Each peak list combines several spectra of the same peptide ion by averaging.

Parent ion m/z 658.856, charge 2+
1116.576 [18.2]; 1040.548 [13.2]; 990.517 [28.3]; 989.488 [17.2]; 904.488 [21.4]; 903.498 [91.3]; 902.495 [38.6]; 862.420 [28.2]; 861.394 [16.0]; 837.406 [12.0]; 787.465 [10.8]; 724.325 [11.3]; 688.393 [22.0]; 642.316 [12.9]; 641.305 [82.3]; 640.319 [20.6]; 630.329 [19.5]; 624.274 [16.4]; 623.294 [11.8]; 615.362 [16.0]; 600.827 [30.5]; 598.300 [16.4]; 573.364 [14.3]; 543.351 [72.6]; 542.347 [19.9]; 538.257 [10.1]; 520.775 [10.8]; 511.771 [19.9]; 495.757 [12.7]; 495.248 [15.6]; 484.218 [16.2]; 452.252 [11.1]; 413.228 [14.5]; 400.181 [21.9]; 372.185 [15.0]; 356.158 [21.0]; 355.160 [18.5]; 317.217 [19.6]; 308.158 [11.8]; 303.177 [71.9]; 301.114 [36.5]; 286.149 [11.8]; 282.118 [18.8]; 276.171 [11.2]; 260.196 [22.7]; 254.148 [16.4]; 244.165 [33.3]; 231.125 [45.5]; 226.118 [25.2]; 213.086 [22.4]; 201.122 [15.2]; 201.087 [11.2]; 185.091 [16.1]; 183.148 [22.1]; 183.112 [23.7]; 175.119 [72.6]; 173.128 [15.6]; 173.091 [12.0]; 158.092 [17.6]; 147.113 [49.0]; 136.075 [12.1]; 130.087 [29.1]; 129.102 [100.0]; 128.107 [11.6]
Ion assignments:
y1: 147.113
y5: 573.364
y6: 688.393
y7: 787.465
y10: 1116.576
b2: 201.122
y1-H2O: 129.102
y1-NH3: 130.087
b2-H2O: 183.112
b3-H2O: 254.148
a2: 173.128
a3: 244.165
Interpretation: VTAEEVN[Deamidated]NALKK
Match confidence: high, 85%
Competing matches: another sequence or form (very low, 15%)
Molecular formula: C56H97N15O21; Cleavages seen: 5 of 11

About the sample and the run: Sampled organism(s): Escherichia coli. Method used for fragmentation: HCD.